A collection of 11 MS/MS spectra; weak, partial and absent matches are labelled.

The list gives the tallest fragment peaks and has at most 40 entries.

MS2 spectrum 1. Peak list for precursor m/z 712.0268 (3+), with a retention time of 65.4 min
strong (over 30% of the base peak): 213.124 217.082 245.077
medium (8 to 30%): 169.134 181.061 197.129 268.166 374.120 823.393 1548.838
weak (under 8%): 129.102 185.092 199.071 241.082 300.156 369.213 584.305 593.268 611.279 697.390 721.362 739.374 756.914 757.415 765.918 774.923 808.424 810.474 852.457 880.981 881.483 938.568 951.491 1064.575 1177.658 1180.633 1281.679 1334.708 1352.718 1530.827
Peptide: DEEPVATSQLLKPHTTSSPP - 0.90
Mods: none
Calculated mass: 2133.0590 Da
Precursor error: -0.2 ppm
Share of listed intensity explained: 75%
Ion assignments: 169.13 is internal PV-CO; 185.09 is internal SP; 197.13 is internal PV; 213.12 is y2+; 217.08 is a2+; 245.08 is b2+; 268.17 is internal PVA; 300.16 is y3+; 369.21 is internal PVAT; 374.12 is b3+; 584.31 is internal PVATSQ; 611.28 is internal PHTTSS; 823.39 is y8+; 880.98 is y17++; 881.48 is y17++ isotope; 951.49 is y9+; 1064.58 is y10+; 1177.66 is y11+

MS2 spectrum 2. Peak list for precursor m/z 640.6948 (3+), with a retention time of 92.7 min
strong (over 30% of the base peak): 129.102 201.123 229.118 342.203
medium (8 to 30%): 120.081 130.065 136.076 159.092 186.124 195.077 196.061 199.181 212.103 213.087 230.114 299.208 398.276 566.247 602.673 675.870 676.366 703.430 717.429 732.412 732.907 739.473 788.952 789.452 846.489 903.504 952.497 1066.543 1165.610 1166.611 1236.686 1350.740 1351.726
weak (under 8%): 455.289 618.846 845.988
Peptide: DLIIGKVSTALKGHWANP - 0.90
Mods: none
Calculated mass: 1919.0629 Da
Precursor error: -0.2 ppm
Share of listed intensity explained: 54%
Ion assignments: 159.09 is immonium W; 186.12 is internal GK; 201.12 is a2+; 212.10 is y2-H2O+; 213.09 is y2-NH3+; 229.12 is b2+; 230.11 is y2+; 299.21 is internal IGK; 342.20 is b3+; 398.28 is internal IGKV; 455.29 is b4+; 717.43 is b14++; 739.47 is b7+; 845.99 is b16++; 846.49 is y16++

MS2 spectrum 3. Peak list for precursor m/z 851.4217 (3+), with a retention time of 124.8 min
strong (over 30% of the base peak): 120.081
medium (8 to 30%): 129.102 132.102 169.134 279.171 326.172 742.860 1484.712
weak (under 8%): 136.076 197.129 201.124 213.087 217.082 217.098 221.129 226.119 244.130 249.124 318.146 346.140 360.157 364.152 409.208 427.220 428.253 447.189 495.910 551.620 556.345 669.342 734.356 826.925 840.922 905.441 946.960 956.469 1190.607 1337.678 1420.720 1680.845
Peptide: DKALKTFQEEFM(+15.99)PVETFSEFL - 0.90
Mods: oxidation on M12
Calculated mass: 2551.2192 Da
Precursor error: +9.4 ppm
Share of listed intensity explained: 83%
Ion assignments: 120.08 is immonium F; 132.10 is y1+; 169.13 is internal PV-CO; 197.13 is internal PV; 217.08 is internal SE; 221.13 is internal TF-CO; 226.12 is b2-H2O+; 244.13 is b2+; 249.12 is internal TF; 279.17 is y2+; 326.17 is internal PVE; 346.14 is internal FSE-H2O; 364.15 is internal FSE; 427.22 is internal PVET; 428.25 is b4+; 556.35 is b5+; 669.34 is b11++; 742.86 is b12++; 840.92 is b14++; 905.44 is b15++; 946.96 is b16-H2O++; 1190.61 is b10+; 1337.68 is b11+; 1420.72 is b12-CH4SO+; 1484.71 is b12+; 1680.85 is b14+

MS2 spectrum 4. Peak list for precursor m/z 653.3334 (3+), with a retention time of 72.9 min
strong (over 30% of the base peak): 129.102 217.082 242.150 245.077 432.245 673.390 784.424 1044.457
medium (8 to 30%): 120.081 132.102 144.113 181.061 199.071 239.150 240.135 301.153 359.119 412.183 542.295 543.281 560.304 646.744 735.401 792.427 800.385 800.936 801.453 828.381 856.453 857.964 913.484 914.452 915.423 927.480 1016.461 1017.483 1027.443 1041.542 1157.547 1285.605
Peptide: DENAERLSEIQLQKGDL - 0.99
Mods: none
Calculated mass: 1956.9752 Da
Precursor error: +1.6 ppm
Share of listed intensity explained: 64%
Ion assignments: 132.10 is y1+; 217.08 is a2+; 242.15 is internal IQ; 245.08 is b2+; 301.15 is internal KGD; 359.12 is b3+; 432.25 is y4+; 542.30 is y5-H2O+; 543.28 is y5-NH3+; 560.30 is y5+; 673.39 is y6+; 784.42 is y7-NH3+; 800.39 is a7+; 801.45 is y7+; 828.38 is b7+; 915.42 is b8+; 1016.46 is a9+; 1027.44 is b9-NH3+; 1044.46 is b9+; 1157.55 is b10+; 1285.61 is b11+

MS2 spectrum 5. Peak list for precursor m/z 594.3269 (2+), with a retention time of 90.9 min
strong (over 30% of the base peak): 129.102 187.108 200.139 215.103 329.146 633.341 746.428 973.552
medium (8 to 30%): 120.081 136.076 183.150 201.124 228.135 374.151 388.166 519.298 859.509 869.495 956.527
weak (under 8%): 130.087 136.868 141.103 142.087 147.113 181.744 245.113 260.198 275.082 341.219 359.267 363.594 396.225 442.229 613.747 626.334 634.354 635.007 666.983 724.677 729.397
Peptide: DVNLINC(+57.02)VLK - 0.99
Mods: carbamidomethylation on C7
Calculated mass: 1186.6380 Da
Precursor error: +1.1 ppm
Share of listed intensity explained: 76%
Ion assignments: 129.10 is y1-H2O+; 130.09 is y1-NH3+; 147.11 is y1+; 187.11 is a2+; 200.14 is internal NL-CO; 215.10 is b2+; 228.14 is internal NL; 260.20 is y2+; 275.08 is internal NC(+57.02); 329.15 is b3+; 341.22 is internal NLI; 359.27 is y3+; 374.15 is internal NC(+57.02)V; 388.17 is internal INC(+57.02); 442.23 is b4+; 519.30 is y4+; 633.34 is y5+; 729.40 is y6-NH3+; 746.43 is y6+; 859.51 is y7+; 956.53 is y8-NH3+; 973.55 is y8+

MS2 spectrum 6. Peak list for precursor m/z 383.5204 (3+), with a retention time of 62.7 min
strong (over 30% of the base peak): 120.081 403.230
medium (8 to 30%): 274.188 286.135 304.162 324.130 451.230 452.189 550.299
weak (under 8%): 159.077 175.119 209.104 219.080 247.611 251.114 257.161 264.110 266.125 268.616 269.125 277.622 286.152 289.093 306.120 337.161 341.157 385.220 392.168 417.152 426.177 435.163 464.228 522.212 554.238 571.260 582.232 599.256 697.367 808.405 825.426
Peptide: DAHQFFERV - 0.99
Mods: none
Calculated mass: 1147.5411 Da
Precursor error: -1.5 ppm
Share of listed intensity explained: 76%
Ion assignments: 120.08 is immonium F; 159.08 is a2+; 209.10 is internal AH; 257.16 is y2-NH3+; 266.13 is internal HQ; 274.19 is y2+; 286.15 is internal ER; 306.12 is b3-H2O+; 324.13 is b3+; 337.16 is internal AHQ; 385.22 is y3-H2O+; 403.23 is y3+; 435.16 is b4-NH3+; 452.19 is b4+; 550.30 is y4+; 571.26 is a5+; 582.23 is b5-NH3+; 599.26 is b5+; 697.37 is y5+; 808.41 is y6-NH3+; 825.43 is y6+

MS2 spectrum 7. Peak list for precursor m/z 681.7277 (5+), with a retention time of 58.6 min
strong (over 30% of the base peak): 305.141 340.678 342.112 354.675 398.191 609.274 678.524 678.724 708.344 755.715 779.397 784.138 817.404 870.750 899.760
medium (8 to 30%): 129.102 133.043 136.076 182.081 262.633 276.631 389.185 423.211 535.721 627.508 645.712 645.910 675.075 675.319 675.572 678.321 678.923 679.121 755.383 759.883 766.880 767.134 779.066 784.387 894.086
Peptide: (+42.01)-SRHEGVSC(+57.02)DAC(+57.02)LKGNFRGRRYKC(+57.02)LIC(+57.02)Y - 0.90
Mods: acetylation on the N-terminus, carbamidomethylation on C8, carbamidomethylation on C11, carbamidomethylation on C23 and carbamidomethylation on C26
Calculated mass: 3403.5907 Da
Precursor error: +3.3 ppm
Share of listed intensity explained: 67%
Ion assignments: 133.04 is immonium C(cam); 136.08 is immonium Y; 182.08 is y1+; 276.63 is b4++; 305.14 is b5++; 342.11 is y2+; 354.68 is b6++; 389.19 is b7-H2O++; 398.19 is b7++; 423.21 is b3+; 535.72 is b9++; 609.27 is b5+; 678.32 is precursor-NH3^5; 678.52 is precursor-NH3^5 isotope; 678.72 is precursor-NH3^5 2nd isotope; 678.92 is precursor-NH3^5 3rd isotope; 708.34 is b6+; 755.38 is y17+++; 755.72 is y17+++ isotope; 779.07 is y18+++; 779.40 is y18+++ isotope; 817.40 is y19+++; 870.75 is y20+++; 899.76 is y21+++

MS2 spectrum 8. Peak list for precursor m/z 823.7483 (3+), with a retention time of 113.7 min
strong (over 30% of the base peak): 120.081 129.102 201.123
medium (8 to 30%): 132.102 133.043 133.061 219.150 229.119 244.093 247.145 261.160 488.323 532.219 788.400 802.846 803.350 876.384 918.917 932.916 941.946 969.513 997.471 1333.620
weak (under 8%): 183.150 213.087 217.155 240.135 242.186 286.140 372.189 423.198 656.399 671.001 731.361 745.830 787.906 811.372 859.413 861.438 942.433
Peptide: DQKC(+57.02)PTC(+57.02)RQDVTDFIKIFVV - 0.90
Mods: carbamidomethylation on C4 and carbamidomethylation on C7
Calculated mass: 2468.2192 Da
Precursor error: +1.6 ppm
Share of listed intensity explained: 35%
Ion assignments: 120.08 is immonium F; 133.04 is immonium C(cam); 217.16 is y2+; 244.09 is b2+; 372.19 is b3+; 488.32 is internal KIFV; 532.22 is b4+; 802.85 is b13++; 803.35 is b13++ isotope; 876.38 is b14++; 932.92 is b15++; 969.51 is y16++

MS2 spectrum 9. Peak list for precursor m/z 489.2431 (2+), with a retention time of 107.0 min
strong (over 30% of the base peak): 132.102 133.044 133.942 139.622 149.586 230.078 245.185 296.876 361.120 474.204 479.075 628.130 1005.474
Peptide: DNMIVC(+57.02)LI - 0.99
Mods: carbamidomethylation on C6
Calculated mass: 976.4722 Da
Precursor error: -0.5 ppm
Share of listed intensity explained: 62%
Ion assignments: 132.10 is y1+; 133.04 is immonium C(cam); 230.08 is b2+; 245.19 is y2+; 361.12 is b3+; 474.20 is b4+

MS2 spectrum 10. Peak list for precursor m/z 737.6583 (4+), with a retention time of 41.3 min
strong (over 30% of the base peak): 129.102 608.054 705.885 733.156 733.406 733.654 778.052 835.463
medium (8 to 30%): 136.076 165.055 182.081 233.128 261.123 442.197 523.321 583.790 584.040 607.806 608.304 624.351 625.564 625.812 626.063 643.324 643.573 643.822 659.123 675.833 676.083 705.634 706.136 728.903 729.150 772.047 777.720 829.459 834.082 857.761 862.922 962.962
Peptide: DSLKPKLKSQAFELDSDARRGKRSSK - 0.60; or other - 0.40
Ion assignments: 129.10 is y1-H2O+; 523.32 is y9++; 624.35 is y11++; 733.16 is precursor-H2O++++; 733.41 is precursor-NH3++++; 733.65 is precursor-NH3++++ isotope; 835.46 is y22+++

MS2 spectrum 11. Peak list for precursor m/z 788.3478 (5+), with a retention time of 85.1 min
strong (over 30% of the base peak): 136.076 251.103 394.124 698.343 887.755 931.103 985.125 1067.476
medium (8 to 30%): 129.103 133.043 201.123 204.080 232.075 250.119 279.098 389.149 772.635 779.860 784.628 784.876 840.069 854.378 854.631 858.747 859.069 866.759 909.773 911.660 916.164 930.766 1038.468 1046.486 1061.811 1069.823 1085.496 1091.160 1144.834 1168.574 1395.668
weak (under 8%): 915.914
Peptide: DYDLC(+57.02)ASC(+57.02)YESGATTTRHTTDHPM(+15.99)QC(+57.02)ILTRVDF - 0.90
Mods: carbamidomethylation on C5, carbamidomethylation on C8, oxidation on M24 and carbamidomethylation on C26
Calculated mass: 3936.6812 Da
Precursor error: +5.4 ppm
Share of listed intensity explained: 67%
Ion assignments: 133.04 is immonium C(cam); 136.08 is immonium Y; 204.08 is internal C(+57.02)A-CO; 232.08 is internal C(+57.02)A; 251.10 is a2+; 279.10 is b2+; 389.15 is internal DLC(+57.02); 394.12 is b3+; 698.34 is y11++; 858.75 is y22+++; 887.76 is y23+++; 930.77 is y24+++; 931.10 is y24+++ isotope; 985.13 is y25+++; 1038.47 is y26+++; 1067.48 is y27+++; 1091.16 is y28+++; 1395.67 is y11+

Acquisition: The protein sample was treated with Asp-N for digestion. Spectra from Orbitrap Exploris 480, fragmentation method HCD.